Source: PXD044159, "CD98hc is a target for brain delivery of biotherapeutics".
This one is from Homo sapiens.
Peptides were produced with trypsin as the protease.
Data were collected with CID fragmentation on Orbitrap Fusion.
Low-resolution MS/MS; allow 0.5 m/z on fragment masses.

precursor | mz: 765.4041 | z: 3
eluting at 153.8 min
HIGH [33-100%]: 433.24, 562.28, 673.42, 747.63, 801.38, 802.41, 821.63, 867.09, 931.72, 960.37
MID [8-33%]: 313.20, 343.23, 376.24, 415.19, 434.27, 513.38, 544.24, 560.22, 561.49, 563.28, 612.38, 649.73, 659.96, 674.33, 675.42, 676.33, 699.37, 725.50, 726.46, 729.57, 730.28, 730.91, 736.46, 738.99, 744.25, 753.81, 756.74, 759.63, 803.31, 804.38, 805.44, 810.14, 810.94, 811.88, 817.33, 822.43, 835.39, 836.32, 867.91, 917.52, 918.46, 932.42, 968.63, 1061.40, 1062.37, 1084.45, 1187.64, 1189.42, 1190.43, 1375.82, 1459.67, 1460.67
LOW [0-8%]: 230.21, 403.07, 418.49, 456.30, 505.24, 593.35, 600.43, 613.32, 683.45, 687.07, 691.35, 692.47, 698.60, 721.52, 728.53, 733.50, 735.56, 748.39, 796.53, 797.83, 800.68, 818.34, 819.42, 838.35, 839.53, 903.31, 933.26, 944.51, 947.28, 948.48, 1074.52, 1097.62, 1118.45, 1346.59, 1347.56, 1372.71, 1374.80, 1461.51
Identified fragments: y1 at 376.24, y2 at 433.24, y3 at 562.28, y4 at 675.42, y5 at 835.39, y6 at 948.48, y11 2+ at 747.63, b3 at 560.22, b4 at 673.42, b5 at 801.38, b8 at 1084.45, b9 2+ at 600.43, b10 at 1346.59, b11 at 1459.67, b11 2+ at 730.28, b13 2+ at 867.09, b14 2+ at 931.72, b15 2+ at 960.37, y2-H2O at 415.19, y3-H2O at 544.24, b11-H2O 2+ at 721.52, precursor-H2O 3+ at 759.63, y2 M+1 at 434.27, y3 M+1 at 563.28, y4 M+1 at 676.33, b5 M+1 at 802.41, y5 M+1 at 836.32
Proposed peptides:
1) [TMT6plex]-C[Carbamidomethyl]GIIQPGEDFLC[Carbamidomethyl]LEGK[TMT6plex] (0.99)
Modifications: a TMT 6/10/11-plex tag on the N-terminus, carbamidomethylation on C1, carbamidomethylation on C12 and a TMT 6/10/11-plex tag on K16
Formula: C95[13C]8H166N22[15N]2O30S2
Matched intensity: 48%
Bond coverage: 11 of 15
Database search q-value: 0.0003
Observed mass: 2293.190 Da